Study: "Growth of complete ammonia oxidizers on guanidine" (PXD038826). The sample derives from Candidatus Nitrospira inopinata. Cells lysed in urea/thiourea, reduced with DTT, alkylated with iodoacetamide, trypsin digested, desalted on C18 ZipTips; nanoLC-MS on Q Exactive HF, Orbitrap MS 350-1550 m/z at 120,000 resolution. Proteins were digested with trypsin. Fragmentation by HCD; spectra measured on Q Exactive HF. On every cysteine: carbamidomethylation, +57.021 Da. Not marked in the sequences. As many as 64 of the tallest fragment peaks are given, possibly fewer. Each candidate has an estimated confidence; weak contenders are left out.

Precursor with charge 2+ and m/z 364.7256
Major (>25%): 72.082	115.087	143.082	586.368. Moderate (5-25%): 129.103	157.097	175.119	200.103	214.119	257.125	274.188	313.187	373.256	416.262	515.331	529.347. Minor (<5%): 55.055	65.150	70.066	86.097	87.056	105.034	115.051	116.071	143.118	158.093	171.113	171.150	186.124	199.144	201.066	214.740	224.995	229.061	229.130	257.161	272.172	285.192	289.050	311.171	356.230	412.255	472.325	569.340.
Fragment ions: 175.119 is y1 | 274.188 is y2 | 373.256 is y3 | 472.325 is y4 | 529.347 is y5 | 586.368 is y6 | 143.082 is b1 | 200.103 is b2 | 257.125 is b3 | 158.093 is y1-NH3 | 257.161 is y2-NH3 | 356.230 is y3-NH3 | 569.340 is y6-NH3 | 115.087 is a1 | 229.130 is a3 | 87.056 is GG-CO internal | 115.051 is GG internal | 129.103 is GV-CO internal | 157.097 is GV internal | 171.150 is VV-CO internal | 199.144 is VV internal | 214.119 is GGV internal | 313.187 is GGVV internal | 72.082 is immonium V
Interpretation: (+43.01)-VGGVVVR
Probability correct: 0.85
Calculated monoisotopic mass: 727.4341 Da
Mass error: +3.5 ppm
Backbone bonds with an ion: 6 of 6
Source protein: Dihydrolipoamide acetyltransferase component of pyruvate dehydrogenase complex (NITINOP_0947, A0A0S4KWC8)
Protein positions: 88-94
Protein's organism: Candidatus Nitrospira